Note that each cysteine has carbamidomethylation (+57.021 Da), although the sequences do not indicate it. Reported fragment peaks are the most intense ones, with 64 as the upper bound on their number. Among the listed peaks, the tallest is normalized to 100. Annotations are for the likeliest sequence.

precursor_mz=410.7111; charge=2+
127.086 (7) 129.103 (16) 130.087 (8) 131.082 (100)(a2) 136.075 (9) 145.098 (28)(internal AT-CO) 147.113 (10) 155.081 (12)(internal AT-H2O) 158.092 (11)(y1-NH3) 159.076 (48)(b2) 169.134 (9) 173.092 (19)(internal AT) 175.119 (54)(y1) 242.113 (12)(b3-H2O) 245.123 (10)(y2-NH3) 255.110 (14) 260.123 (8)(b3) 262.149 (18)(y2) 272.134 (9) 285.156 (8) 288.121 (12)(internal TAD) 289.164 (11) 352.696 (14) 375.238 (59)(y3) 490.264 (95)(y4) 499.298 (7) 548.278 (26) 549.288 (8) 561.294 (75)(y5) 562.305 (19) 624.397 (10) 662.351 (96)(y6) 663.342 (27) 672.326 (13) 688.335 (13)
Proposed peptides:
1) SATADLSR [high, 99%]
Modifications: none
Formula: C32H57N11O14
Calculated monoisotopic mass: 819.4086 Da
Precursor mass error: -1.2 ppm
Bonds covered: 6 of 7
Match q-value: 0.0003
Protein: Microtubule-associated protein 4 (Map4, Q5M7W5)
Position in protein: 827-834
Taxon: Rattus norvegicus
Measured neutral mass: 819.408 Da
Order taken from the database: S1-A2

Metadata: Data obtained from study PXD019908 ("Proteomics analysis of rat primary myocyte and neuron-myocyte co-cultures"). The origin of the sample is Rattus norvegicus. Conditions of this sample: material: neonatal cardiomyocyte and sympathetic neuron co-culture cells; treatment: co-culture with sympathetic stellate neurons. The sample was digested using trypsin. Acquisition was done on Q Exactive.